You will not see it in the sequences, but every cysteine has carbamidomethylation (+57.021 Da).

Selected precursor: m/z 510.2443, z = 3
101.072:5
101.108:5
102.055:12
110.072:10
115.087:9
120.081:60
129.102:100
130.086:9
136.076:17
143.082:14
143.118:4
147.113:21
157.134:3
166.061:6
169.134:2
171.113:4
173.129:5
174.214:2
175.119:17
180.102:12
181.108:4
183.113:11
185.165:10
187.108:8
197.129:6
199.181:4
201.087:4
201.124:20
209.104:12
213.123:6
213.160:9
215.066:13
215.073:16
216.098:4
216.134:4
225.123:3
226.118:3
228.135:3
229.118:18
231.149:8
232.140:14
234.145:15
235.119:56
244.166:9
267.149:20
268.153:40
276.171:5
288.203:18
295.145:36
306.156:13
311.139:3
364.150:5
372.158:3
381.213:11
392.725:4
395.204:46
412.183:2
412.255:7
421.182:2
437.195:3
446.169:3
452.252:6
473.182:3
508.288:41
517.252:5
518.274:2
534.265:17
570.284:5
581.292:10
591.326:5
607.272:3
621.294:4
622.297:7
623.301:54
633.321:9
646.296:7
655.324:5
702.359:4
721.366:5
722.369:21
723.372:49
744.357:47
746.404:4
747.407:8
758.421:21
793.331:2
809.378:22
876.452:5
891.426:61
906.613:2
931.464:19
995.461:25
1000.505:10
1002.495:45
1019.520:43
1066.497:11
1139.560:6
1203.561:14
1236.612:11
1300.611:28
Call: IDPHAPNEM[Oxidation]LYGR
Confidence: high
Modifications: oxidation on M9
Formula: C66H101N19O21S
Share of listed intensity explained: 26%
Bonds covered: 9 of 12
Protein: Glutathione S-transferase LANCL1 (LANCL1, O43813)
Species: Homo sapiens
Measured neutral mass: 1527.711 Da
What each peak is: 395.204 is y3, 1002.495 is y9-CH4SO, 508.288 is y4, 1300.611 is y11, 995.461 is y8, 201.124 is a2, 931.464 is y8-CH4SO, 229.118 is b2, 175.119 is y1, 534.265 is b5, 136.076 is imm. Y, 1203.561 is y10, 232.140 is y2, 102.055 is imm. E, 1236.612 is y11-CH4SO, 1066.497 is y9, 110.072 is imm. H, 1139.560 is y10-CH4SO, 655.324 is y5, 591.326 is y5-CH4SO

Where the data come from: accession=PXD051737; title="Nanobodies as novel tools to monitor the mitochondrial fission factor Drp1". Organism(s): Homo sapiens. Sample conditions: strain: HEK293; material: cell lysate pull-down (bound fraction); extract: nanotrap immunoprecipitation. The protease here was trypsin. Measurements were performed with Q Exactive HF as the instrument. The software merged each recognised isotope cluster into one peak at charge 1.